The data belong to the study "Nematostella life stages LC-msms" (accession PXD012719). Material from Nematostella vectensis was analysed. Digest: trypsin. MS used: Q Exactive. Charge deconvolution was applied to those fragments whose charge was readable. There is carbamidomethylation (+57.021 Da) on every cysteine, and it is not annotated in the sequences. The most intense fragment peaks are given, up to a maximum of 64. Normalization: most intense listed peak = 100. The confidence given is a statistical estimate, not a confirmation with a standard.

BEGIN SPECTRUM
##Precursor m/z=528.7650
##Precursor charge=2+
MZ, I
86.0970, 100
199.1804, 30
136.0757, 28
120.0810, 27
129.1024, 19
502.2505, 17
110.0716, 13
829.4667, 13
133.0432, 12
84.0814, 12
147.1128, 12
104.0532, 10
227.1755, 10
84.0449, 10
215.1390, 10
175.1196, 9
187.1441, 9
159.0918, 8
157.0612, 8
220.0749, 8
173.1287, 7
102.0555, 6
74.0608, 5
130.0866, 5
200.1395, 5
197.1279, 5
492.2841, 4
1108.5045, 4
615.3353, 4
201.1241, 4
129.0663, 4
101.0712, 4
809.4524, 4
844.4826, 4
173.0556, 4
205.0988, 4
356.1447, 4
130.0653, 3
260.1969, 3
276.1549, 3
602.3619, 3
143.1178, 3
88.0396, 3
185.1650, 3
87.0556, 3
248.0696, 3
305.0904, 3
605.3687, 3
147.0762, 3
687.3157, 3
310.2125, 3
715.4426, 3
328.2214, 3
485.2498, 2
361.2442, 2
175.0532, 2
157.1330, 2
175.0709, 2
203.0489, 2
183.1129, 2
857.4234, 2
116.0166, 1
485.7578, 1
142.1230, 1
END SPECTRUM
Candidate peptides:
1. CSGFLMTLK (0.99)
Modifications: only the fixed ones
Formula: C46H77N11O13S2
Calculated monoisotopic mass: 1055.5144 Da
Matched intensity: 45%
Cleavages seen: 7 of 8
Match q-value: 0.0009
Protein: Argininosuccinate lyase (NEMVEDRAFT_v1g172052, A7SM51)
Residues: 290-298
Protein's organism: Nematostella vectensis
Order not shown by the fragments: C1-S2
Interpreted peaks: y1 (147.1128), y2 (260.1969), y3 (361.2442), y4 (492.2841), y5 (605.3687), y7 (809.4524), b2 (248.0696), b3 (305.0904), y1-H2O (129.1024), y1-NH3 (130.0866), a1 (133.0432), a2 (220.0749), immonium T (74.0608), immonium K-NH3 (84.0814), immonium L/I (86.0970), immonium M (104.0532), immonium F (120.0810)